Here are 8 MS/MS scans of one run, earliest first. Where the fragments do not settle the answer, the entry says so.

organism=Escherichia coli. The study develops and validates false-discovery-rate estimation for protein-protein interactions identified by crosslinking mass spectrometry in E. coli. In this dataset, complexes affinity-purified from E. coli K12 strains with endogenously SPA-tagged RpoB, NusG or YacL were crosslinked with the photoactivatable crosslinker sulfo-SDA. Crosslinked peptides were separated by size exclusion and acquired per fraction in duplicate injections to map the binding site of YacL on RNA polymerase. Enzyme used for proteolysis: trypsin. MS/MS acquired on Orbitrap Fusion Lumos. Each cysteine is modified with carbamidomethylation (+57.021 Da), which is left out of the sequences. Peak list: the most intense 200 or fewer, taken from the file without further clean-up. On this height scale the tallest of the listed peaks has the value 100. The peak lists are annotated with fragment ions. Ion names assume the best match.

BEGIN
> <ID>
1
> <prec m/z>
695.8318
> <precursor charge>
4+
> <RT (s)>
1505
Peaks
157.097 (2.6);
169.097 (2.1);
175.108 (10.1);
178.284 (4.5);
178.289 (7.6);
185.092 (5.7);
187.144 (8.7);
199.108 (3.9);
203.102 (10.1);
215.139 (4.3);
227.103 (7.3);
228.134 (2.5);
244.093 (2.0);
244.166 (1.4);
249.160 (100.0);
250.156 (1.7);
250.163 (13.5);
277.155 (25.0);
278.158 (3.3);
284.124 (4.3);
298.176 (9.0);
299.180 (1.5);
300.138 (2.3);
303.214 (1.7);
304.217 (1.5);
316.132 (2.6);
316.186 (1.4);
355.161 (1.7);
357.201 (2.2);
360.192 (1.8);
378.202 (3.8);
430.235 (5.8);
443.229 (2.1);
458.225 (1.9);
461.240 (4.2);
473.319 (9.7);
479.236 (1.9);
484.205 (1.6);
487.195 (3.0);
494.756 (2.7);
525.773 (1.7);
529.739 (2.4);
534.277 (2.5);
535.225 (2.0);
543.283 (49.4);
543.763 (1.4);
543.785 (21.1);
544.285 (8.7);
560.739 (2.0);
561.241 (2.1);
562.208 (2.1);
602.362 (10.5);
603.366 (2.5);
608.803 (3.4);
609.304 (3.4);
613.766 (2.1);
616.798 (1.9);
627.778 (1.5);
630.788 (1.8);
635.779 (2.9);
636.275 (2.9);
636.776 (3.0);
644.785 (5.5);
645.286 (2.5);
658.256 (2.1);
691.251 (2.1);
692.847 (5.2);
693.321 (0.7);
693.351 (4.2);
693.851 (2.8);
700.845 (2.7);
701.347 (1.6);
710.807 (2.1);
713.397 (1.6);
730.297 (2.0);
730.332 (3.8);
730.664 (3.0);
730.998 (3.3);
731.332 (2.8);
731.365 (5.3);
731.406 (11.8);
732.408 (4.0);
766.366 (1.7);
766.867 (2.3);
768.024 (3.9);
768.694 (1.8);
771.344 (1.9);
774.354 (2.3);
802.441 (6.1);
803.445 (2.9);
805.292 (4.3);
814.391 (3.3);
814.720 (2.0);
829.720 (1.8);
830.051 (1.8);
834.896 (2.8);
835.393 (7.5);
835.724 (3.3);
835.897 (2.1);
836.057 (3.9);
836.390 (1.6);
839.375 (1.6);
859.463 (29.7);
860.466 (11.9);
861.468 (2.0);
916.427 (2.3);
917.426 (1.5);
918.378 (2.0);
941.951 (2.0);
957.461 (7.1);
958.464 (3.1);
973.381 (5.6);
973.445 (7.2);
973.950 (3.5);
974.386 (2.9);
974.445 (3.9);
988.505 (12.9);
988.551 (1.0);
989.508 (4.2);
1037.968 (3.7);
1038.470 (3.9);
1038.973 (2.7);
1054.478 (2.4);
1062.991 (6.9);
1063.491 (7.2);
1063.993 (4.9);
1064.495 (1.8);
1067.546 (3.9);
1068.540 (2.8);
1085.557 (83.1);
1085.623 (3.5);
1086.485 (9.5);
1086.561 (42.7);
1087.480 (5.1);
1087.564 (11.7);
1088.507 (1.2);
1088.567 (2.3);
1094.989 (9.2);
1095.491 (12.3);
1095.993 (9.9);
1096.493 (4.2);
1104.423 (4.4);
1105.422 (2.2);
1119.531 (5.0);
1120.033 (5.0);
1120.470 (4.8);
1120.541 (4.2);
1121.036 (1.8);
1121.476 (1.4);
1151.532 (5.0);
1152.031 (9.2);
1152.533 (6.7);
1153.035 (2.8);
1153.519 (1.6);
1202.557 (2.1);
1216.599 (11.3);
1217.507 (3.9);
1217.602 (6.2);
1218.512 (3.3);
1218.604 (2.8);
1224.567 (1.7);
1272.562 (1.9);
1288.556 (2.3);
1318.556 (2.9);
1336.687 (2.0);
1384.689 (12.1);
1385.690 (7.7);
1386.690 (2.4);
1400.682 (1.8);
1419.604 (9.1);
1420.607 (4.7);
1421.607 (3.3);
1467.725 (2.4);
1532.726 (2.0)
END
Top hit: unknown

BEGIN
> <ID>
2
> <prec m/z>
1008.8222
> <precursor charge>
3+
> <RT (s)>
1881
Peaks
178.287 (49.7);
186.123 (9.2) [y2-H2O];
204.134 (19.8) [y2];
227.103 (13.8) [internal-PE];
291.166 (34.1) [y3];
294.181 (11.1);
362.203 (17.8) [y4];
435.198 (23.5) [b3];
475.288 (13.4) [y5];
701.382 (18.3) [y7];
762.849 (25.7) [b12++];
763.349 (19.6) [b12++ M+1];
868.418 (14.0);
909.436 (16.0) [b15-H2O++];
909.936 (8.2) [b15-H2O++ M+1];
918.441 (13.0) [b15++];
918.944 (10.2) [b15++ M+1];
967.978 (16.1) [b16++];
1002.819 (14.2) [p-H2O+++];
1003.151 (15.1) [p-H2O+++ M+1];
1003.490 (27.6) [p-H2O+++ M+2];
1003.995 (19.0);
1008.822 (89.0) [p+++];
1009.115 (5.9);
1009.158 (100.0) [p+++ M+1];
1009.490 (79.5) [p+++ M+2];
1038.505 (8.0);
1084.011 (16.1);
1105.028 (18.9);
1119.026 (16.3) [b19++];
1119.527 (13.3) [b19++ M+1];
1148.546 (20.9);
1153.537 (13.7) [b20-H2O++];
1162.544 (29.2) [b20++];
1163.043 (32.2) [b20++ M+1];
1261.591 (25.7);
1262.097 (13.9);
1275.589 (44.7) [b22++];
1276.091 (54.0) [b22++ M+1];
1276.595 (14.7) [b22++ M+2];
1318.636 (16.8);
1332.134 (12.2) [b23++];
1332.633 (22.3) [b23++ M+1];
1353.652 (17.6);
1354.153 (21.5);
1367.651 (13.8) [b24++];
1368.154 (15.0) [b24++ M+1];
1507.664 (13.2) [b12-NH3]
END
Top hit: YRDERYPTQSPMPLTVACASPELASGK (confidence 0.90)

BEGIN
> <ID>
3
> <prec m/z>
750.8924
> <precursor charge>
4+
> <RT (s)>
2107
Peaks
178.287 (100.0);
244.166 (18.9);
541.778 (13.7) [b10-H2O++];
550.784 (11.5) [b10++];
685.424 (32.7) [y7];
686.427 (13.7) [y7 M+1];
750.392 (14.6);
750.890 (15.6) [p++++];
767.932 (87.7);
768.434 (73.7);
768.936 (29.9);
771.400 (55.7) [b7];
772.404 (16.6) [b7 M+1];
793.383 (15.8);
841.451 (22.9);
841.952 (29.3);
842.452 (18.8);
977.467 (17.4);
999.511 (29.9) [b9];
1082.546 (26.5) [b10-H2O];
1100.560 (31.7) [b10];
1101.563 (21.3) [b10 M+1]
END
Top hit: ERLSLGDLDTLM(+15.99)PQDM(+15.99)INAK(+42.01)PISAAVK (confidence 0.60) / none of these (confidence 0.40)

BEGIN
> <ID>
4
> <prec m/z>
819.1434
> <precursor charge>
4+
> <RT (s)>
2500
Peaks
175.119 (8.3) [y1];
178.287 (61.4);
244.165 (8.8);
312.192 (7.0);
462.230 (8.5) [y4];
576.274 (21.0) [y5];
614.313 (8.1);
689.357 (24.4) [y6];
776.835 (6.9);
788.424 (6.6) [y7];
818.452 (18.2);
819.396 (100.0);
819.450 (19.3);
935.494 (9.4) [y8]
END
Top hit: DIK(+42.01)EQEVYM(+15.99)GEIPLM(+15.99)TDNGTFVINGTER (confidence 0.55) / none of these (confidence 0.45)

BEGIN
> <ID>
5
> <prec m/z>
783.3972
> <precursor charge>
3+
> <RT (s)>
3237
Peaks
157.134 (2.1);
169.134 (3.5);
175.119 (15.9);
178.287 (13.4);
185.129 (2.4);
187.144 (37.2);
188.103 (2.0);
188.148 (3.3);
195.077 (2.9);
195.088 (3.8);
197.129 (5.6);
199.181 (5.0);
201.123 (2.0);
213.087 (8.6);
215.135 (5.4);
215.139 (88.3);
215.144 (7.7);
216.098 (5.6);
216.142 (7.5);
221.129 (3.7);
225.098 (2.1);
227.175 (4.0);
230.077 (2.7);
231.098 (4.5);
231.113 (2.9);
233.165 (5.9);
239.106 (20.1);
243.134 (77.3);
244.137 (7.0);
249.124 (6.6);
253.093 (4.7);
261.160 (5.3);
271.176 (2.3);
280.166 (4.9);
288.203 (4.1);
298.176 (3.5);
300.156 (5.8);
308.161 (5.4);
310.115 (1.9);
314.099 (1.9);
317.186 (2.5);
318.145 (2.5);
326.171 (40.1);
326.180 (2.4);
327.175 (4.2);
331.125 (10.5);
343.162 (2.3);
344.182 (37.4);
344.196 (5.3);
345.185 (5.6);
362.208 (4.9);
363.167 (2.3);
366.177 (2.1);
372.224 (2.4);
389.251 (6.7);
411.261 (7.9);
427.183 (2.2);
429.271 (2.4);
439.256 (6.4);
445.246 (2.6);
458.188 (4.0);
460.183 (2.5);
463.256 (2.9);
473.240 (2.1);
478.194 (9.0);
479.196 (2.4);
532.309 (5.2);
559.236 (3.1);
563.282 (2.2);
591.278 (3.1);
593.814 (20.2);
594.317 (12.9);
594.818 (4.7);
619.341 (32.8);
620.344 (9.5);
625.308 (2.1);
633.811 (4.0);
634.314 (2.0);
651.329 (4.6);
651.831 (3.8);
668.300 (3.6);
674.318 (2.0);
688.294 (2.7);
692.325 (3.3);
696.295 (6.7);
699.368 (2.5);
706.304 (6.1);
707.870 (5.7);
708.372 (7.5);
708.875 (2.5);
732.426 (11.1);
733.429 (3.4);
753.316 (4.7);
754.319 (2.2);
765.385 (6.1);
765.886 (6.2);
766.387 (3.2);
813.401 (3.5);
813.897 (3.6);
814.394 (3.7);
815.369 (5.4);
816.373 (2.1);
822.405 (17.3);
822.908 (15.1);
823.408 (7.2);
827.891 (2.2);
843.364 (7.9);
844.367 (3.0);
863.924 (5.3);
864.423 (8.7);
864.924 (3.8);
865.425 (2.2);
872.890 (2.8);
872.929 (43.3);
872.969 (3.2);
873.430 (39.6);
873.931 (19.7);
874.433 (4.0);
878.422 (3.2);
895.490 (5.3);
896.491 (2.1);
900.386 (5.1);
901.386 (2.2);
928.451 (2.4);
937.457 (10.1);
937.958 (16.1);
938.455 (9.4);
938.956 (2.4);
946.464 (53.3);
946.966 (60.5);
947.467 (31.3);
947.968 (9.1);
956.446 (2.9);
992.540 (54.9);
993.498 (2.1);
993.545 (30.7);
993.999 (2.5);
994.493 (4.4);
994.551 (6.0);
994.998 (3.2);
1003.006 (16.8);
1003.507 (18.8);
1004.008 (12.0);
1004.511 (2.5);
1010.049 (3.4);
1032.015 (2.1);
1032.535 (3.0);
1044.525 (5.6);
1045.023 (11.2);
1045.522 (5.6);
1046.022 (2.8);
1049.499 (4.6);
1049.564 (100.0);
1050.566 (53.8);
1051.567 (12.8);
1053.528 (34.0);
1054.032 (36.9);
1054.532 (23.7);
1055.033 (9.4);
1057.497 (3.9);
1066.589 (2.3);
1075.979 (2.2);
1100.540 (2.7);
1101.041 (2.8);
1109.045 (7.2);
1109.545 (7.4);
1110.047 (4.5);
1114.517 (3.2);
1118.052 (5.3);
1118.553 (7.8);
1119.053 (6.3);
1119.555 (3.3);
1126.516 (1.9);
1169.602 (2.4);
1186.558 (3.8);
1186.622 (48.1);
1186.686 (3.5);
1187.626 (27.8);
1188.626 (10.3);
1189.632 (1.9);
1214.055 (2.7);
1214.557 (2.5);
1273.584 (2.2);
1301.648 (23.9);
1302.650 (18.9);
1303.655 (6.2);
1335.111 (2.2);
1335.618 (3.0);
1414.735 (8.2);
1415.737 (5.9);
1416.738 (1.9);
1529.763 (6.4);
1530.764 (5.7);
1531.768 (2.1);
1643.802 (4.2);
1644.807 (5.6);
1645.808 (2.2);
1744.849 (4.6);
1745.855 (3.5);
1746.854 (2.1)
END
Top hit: no confident match

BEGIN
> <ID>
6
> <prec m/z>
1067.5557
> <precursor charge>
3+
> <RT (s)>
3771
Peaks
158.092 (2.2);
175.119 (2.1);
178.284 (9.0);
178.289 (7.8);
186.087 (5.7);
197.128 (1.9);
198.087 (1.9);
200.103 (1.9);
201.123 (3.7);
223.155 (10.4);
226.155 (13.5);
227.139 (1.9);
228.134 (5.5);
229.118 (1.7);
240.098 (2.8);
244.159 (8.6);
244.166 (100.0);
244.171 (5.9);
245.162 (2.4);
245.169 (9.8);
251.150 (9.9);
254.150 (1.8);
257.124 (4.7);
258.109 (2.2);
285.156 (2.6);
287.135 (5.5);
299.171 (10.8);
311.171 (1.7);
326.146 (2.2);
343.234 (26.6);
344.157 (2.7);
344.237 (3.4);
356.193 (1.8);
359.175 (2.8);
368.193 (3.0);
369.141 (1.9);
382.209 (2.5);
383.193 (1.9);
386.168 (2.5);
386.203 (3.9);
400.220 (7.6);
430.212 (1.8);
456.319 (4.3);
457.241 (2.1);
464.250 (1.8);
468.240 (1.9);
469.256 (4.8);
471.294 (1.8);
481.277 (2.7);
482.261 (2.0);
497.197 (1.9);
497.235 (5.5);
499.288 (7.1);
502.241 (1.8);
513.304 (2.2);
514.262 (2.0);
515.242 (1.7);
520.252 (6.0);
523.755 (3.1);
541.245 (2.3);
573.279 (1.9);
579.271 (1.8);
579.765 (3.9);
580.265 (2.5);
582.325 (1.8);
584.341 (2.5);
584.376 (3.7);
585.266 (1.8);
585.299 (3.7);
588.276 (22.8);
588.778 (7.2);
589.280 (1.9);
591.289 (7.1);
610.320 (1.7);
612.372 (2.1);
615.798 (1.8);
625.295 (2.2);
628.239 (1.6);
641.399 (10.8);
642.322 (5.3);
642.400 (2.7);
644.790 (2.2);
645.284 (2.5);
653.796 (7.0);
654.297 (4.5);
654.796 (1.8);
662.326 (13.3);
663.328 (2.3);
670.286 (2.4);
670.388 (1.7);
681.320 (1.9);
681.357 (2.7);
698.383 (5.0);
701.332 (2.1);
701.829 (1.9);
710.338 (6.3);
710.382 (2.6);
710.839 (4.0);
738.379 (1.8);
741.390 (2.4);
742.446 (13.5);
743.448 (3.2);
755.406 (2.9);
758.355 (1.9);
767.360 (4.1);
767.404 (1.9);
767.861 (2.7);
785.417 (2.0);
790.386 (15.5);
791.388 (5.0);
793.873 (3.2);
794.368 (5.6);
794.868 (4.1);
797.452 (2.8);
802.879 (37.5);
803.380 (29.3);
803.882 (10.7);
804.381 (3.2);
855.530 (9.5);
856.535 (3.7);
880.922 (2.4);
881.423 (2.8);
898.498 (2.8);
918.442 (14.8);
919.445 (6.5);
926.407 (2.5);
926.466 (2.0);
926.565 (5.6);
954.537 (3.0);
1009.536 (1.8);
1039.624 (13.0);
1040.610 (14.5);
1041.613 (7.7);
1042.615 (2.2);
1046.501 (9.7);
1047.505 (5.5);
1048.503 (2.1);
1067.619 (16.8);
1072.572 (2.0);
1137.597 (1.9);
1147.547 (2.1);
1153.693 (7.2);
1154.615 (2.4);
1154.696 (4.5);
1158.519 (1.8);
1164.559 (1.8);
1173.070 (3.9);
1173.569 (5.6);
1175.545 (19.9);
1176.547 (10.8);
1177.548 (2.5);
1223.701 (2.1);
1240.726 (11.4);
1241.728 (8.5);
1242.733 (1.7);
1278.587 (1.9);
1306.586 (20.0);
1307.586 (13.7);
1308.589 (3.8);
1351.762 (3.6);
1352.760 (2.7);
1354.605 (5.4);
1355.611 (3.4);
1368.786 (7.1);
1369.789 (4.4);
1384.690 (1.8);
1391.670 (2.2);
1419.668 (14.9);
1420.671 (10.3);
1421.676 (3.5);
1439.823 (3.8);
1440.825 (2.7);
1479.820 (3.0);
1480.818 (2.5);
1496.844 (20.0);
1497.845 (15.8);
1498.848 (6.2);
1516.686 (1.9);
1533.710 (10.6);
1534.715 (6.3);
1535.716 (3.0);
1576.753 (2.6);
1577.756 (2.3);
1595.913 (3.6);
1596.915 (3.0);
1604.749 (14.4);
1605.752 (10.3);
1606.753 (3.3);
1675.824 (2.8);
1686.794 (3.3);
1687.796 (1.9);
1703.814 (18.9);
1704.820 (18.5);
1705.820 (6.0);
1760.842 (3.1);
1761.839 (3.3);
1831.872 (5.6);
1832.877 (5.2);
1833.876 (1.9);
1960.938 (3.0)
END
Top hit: unknown
Seems to contain ions of: HIGPDAAQQQEMLNAVGAQSLNALTGQIVPK (3+, m/z 1067.22): y2 244.17, b2 251.15, y3 343.23, y4 456.32, b5 520.25, y5 584.38, b6 591.29, y6 641.40, b7 662.33, y7 742.45, b8 790.39, y8 855.53, b9 918.44, y9 926.57, y10 1040.61, b10 1046.50, y11 1153.69, b11 1175.55, y12 1240.73, b12 1306.59, y13 1368.79, b13 1419.67, y14 1439.82, y15 1496.84, b14 1533.71, y16 1595.91, b15 1604.75, b16 1703.81, b17 1760.84, b18 1831.87

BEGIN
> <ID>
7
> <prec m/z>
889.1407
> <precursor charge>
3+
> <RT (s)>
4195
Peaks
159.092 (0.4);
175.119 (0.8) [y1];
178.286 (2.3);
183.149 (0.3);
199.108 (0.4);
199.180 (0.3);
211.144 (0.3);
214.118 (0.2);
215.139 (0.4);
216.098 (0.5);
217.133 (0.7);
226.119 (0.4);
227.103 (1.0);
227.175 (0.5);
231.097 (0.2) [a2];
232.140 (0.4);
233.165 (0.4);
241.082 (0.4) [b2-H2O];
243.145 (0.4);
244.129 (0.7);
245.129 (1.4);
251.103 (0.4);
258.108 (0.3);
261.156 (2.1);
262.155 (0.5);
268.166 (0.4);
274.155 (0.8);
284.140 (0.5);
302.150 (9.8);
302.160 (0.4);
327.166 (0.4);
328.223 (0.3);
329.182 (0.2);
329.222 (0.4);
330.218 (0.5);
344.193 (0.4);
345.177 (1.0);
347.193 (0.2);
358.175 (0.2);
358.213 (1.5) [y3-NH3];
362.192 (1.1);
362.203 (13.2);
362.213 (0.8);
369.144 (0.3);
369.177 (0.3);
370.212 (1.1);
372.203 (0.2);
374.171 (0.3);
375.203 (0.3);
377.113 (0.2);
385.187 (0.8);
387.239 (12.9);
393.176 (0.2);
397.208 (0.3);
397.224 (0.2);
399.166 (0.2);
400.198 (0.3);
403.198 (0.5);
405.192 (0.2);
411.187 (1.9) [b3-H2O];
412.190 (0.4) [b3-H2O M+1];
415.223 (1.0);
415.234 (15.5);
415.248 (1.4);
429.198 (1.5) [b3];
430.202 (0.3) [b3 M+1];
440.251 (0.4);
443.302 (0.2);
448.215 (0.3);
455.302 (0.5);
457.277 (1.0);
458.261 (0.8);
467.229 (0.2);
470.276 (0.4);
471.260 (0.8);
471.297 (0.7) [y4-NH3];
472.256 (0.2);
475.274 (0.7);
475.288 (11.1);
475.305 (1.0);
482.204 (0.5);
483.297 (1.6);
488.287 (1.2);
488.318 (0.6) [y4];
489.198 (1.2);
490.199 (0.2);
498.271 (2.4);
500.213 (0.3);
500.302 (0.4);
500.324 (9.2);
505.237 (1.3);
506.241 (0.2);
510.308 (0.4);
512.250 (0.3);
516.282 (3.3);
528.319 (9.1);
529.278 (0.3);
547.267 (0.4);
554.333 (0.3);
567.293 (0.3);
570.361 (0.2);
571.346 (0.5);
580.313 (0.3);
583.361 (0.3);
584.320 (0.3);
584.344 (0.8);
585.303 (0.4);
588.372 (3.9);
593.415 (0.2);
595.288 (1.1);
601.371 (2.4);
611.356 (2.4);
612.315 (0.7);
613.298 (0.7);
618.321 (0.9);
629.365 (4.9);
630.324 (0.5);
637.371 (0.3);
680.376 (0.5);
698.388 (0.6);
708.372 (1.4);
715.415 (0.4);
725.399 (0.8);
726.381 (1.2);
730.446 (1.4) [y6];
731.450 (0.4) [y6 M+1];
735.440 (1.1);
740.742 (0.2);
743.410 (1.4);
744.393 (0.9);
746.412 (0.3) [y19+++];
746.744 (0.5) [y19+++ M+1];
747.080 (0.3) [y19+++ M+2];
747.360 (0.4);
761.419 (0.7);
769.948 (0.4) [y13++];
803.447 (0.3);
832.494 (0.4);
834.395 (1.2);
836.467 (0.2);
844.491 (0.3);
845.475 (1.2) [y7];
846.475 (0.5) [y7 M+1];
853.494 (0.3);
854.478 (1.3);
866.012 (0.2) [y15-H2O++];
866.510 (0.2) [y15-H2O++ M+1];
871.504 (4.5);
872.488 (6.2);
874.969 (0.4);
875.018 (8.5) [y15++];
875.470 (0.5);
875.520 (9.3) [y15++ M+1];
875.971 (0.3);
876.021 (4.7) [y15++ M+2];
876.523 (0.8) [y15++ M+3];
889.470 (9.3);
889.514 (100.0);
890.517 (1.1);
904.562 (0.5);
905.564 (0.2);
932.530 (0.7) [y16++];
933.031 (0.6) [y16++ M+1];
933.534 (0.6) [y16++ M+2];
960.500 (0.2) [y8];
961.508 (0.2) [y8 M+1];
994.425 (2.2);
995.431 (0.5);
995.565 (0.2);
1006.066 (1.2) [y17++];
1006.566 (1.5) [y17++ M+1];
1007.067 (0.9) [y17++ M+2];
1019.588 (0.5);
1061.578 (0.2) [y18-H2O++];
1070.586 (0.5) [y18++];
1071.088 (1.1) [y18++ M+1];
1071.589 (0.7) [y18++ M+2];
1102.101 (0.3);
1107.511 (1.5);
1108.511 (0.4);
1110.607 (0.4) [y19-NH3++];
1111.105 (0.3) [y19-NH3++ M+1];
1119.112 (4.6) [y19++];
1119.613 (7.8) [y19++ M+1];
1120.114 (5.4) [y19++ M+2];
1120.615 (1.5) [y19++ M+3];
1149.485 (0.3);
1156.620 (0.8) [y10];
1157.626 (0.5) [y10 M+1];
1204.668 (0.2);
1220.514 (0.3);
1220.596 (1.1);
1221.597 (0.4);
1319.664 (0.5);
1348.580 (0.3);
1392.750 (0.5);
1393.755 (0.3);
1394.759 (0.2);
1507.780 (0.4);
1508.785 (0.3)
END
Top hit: EEK(+42.01)PEFDPILLRPVDDLELTVR (confidence 0.90)

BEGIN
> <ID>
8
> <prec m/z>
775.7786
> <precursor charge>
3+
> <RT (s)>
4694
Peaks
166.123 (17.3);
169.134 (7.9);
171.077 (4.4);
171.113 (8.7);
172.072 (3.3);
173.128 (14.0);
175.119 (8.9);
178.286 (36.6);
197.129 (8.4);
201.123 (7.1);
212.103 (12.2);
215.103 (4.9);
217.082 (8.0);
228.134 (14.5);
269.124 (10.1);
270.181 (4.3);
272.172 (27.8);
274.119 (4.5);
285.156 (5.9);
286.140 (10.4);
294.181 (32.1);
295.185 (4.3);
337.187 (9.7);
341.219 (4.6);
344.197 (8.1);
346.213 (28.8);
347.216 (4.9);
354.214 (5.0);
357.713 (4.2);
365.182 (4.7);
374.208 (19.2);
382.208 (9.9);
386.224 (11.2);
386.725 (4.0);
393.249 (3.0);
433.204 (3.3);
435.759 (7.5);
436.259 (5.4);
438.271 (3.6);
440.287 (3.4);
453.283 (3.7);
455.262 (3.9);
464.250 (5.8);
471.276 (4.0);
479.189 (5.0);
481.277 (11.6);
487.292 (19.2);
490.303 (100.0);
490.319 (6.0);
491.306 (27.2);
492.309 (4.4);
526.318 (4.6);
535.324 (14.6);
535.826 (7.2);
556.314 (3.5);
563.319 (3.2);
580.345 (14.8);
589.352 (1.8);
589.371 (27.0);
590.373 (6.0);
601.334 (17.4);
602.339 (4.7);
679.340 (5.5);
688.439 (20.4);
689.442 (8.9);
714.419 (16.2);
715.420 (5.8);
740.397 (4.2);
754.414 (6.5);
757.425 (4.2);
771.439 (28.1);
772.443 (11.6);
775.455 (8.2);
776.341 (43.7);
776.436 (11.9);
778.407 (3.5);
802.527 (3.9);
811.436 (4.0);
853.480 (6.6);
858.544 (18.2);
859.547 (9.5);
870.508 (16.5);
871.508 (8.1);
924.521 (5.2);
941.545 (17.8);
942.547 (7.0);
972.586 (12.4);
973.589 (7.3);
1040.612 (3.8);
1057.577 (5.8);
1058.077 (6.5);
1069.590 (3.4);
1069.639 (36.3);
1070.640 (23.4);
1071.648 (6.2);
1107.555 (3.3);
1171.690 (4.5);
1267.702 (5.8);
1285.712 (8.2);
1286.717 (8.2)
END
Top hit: not identified